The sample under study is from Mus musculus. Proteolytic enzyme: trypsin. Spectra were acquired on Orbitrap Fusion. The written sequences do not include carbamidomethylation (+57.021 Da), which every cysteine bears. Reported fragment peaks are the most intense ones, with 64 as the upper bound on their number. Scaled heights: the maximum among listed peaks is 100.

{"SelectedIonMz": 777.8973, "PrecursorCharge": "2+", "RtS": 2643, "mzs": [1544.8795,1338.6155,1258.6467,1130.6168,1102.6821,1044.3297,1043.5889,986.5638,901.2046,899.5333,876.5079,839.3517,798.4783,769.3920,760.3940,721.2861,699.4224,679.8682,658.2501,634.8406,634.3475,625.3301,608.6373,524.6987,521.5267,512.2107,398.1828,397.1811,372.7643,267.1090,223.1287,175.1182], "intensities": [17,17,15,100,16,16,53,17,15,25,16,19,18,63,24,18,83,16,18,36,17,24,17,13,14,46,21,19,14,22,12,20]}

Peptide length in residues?
It contains 15 residues.

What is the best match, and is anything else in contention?
GTEHSGSTVPSILNR [99%]

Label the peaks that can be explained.
175.12 y1
267.11 EH internal
512.21 b5
625.33 y12-H2O^2+
634.35 y12^2+
699.42 y6
769.39 parent-NH3^2+
798.48 y7
899.53 y8
986.56 y9
1043.59 y10
1130.62 y11